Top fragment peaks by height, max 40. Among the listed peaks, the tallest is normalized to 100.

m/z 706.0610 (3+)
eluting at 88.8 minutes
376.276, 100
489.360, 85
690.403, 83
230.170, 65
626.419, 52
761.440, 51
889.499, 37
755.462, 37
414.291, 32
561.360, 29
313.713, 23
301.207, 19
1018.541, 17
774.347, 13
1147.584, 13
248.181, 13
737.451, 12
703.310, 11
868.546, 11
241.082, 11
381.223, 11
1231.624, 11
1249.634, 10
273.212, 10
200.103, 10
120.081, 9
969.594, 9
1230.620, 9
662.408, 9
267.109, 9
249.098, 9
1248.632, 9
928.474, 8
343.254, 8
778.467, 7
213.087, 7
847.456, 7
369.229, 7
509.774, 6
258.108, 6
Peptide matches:
  [+229.1629]-AIFEAQEETIEHLK[+229.1629] | 99%
Bonds covered: 13 of 13; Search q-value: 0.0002; Observed mass: 2115.161 Da
Fragment assignments:
120.081 → immonium F
200.103 → int. AQ
230.170 → whole tag
249.098 → int. EH-H2O
258.108 → int. QE
267.109 → int. EH
273.212 → a1
301.207 → b1
313.713 → y3²⁺
369.229 → y4-H2O²⁺
376.276 → y1
414.291 → b2
489.360 → y2
561.360 → b3
626.419 → y3
662.408 → a4
690.403 → b4
737.451 → y4-H2O
755.462 → y4
761.440 → b5
868.546 → y5
889.499 → b6
969.594 → y6
1018.541 → b7
1147.584 → b8
1230.620 → b9-H2O
1231.624 → b9-H2O 13C
1248.632 → b9
1249.634 → b9 13C

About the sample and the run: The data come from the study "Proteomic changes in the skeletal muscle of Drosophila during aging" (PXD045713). The sample comes from Drosophila melanogaster. Recorded for this sample: run type: fraction series; strain: w1118; material: thorax (skeletal muscle), male; mixed conditions: age 1 week and 8 weeks; fraction: 15. Protease for the digest: trypsin. Spectra were acquired by HCD fragmentation; the instrument was Orbitrap Fusion.